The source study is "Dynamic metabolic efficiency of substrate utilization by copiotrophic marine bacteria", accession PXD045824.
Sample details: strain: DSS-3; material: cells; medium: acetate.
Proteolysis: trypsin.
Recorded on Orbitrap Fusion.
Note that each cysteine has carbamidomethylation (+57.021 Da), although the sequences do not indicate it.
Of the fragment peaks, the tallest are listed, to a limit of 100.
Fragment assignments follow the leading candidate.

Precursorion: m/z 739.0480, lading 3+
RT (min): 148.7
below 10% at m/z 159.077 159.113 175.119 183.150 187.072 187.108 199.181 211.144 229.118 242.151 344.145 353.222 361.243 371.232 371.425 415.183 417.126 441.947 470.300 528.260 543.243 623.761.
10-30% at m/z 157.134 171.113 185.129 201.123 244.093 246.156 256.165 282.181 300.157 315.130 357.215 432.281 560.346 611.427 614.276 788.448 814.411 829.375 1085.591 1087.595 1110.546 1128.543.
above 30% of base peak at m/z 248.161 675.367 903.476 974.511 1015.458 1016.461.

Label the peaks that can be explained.
248.161 y2, 361.243 y3, 432.281 y4, 560.346 y5, 675.367 y6, 788.448 y7, 903.476 y8, 974.511 y9, 1087.595 y10, 187.108 b2, 357.215 b4, 470.300 b5, 1015.458 b10, 1128.543 b11, 282.181 b3-H2O, 1110.546 b11-H2O, 159.113 a2, 157.134 internal IA-CO, 159.077 internal DA-CO, 171.113 internal IG, 185.129 internal IA, 187.072 internal DA, 201.123 internal SI, 229.118 internal DL, 244.093 internal DQ, 300.157 internal GIE, 315.130 internal DQA, 344.145 internal DDL, 415.183 internal GIED, 417.126 internal DADD, 1016.461 b10+i

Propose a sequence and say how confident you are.
VSIGIEDADDLIADLDQALTK
ID confidence: 0.99

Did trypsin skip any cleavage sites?
There are none.

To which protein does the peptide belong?
O-acetylhomoserine aminocarboxypropyltransferase (SPO1431, Q5LTI3, Ruegeria pomeroyi), residues 407 to 427.

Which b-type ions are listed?
b2, b4, b5, b10 and b11.

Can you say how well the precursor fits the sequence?
The expected m/z is 739.0495, making the error -2.1 ppm.